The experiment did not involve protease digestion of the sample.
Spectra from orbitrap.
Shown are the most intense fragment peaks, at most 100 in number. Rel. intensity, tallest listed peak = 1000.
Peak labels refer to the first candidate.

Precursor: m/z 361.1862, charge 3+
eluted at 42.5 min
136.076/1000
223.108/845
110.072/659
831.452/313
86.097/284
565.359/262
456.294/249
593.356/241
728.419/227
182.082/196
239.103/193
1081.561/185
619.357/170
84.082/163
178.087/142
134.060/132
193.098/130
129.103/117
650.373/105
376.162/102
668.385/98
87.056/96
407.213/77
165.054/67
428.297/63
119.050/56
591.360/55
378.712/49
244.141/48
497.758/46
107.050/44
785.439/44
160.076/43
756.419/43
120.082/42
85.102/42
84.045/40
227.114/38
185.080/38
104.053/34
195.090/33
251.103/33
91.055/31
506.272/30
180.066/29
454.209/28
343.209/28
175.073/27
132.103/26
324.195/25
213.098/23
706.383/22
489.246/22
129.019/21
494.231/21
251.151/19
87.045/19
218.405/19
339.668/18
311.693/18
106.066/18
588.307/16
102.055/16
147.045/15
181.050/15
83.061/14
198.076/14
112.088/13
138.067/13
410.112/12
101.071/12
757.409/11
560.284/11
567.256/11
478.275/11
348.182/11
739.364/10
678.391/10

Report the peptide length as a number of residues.
It has 9 residues.

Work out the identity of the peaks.
182.082: y1 | 239.103: y2 | 376.162: y3 | 489.246: y4 | 588.307: y5 | 831.452: y7 | 497.758: y8^2+ | 251.103: b2 | 494.231: b4 | 706.383: b6 | 223.108: a2 | 678.391: a6 | 195.090: int(HG) | 244.141: int(SR) | 251.151: int(LH) | 343.209: int(SRV) | 456.294: int(SRVL) | 506.272: int(YSRV) | 86.097: imm(L/I) | 110.072: imm(H) | 112.088: imm(R-NH3) | 136.076: imm(Y)

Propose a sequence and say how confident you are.
* SYSRVLHGY (prob. 0.99)

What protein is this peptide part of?
DDB1- and CUL4-associated factor 12 (DCAF12, Q5T6F0), residues 62 to 70.

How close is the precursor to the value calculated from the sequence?
Error in ppm: +1.4 (calculated m/z 361.1857).